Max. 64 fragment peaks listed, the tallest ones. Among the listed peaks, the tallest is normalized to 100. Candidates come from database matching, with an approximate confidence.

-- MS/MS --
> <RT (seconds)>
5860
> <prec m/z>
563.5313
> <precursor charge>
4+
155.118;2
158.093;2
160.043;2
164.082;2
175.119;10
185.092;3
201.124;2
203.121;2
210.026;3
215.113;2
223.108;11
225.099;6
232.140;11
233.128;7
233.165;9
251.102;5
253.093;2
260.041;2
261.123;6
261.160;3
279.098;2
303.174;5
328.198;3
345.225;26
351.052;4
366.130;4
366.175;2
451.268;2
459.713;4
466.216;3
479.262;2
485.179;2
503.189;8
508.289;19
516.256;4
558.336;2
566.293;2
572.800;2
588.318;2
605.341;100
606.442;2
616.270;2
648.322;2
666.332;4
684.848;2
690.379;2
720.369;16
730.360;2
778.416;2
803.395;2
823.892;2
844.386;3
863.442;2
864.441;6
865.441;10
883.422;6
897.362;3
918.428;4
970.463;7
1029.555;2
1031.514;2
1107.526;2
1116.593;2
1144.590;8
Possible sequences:
* N[+0.9840]GHRVTHDLIHSYDPYIGR - 0.95
Explained intensity: 81%
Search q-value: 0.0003
From protein: Uncharacterized protein (LtaPh_1507700, A0A640KDV4)
Protein positions: 113-131
Species: Leishmania tarentolae
Residues whose order the peaks leave open: N1-R4, V5-T6
Fragment assignments:
m/z 175.119: y1
m/z 232.140: y2
m/z 345.225: y3
m/z 508.289: y4
m/z 605.341: y5
m/z 303.174: y5^2
m/z 720.369: y6
m/z 883.422: y7
m/z 970.463: y8
m/z 1107.526: y9
m/z 466.216: b4
m/z 666.332: b6
m/z 803.395: b7
m/z 918.428: b8
m/z 459.713: b8^2
m/z 1031.514: b9
m/z 516.256: b9^2
m/z 1144.590: b10
m/z 572.800: b10^2
m/z 684.848: b12^2
m/z 823.892: b14^2
m/z 158.093: y1-17
m/z 215.113: y2-17
m/z 328.198: y3-17
m/z 588.318: y5-17
m/z 225.099: b4-17^2
m/z 648.322: b6-18
m/z 1116.593: a10
m/z 201.124: int(VT)
m/z 223.108: int(SY-28)
m/z 233.128: int(PY-28)
m/z 251.102: int(SY)
m/z 253.093: int(HD)
m/z 261.123: int(PY)
m/z 279.098: int(YD)
m/z 366.130: int(SYD)
m/z 366.175: int(HDL)
m/z 451.268: int(LIHS)
m/z 479.262: int(HDLI)
m/z 503.189: int(HSYD)

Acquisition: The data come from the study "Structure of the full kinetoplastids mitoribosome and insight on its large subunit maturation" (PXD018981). The study covers Leishmania tarentolae and Trypanosoma cruzi cruzi. The enzyme used for digestion was trypsin. Acquisition details: instrument Q Exactive, fragmentation HCD.